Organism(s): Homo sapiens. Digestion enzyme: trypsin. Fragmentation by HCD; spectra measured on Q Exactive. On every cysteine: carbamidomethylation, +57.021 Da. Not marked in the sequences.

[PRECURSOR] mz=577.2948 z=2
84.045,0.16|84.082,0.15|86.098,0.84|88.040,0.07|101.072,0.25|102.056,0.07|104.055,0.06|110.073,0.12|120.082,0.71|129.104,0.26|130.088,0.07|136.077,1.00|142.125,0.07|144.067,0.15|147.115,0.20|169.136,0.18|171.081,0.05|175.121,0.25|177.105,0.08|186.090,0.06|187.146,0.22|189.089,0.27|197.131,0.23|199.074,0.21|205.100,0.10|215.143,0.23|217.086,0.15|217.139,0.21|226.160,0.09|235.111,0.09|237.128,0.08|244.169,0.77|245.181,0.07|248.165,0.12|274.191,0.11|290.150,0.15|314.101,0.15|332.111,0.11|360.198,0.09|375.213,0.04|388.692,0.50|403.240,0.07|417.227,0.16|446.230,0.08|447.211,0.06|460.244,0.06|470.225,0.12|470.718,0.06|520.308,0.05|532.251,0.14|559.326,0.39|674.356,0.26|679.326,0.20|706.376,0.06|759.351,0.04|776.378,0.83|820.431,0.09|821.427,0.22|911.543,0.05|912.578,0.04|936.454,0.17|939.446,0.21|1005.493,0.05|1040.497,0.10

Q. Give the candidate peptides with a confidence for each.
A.
1) ITYPFDQNR	high, 99%

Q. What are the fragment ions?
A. imm(Q-NH3) (84.045), imm(L/I) (86.098), imm(D) (88.040), imm(Q) (101.072), imm(F) (120.082), imm(Y) (136.077), y1 (175.121), a2 (187.146), b2-H2O (197.131), b2 (215.143), b3-H2O (360.198), y6++ (388.692), y3 (417.227), y7++ (470.225), y4 (532.251), y5 (679.326), y6-NH3 (759.351), y6 (776.378), y7 (939.446), y8 (1040.497)

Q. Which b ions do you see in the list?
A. b2.

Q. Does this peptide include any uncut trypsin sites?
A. It has none.

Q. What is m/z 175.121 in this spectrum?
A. m/z 175.121 = y1; the last residue (R), charge 1+.

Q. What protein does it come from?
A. RNA polymerase II-associated factor 1 homolog (PAF1, Q8N7H5), residues 49 to 57.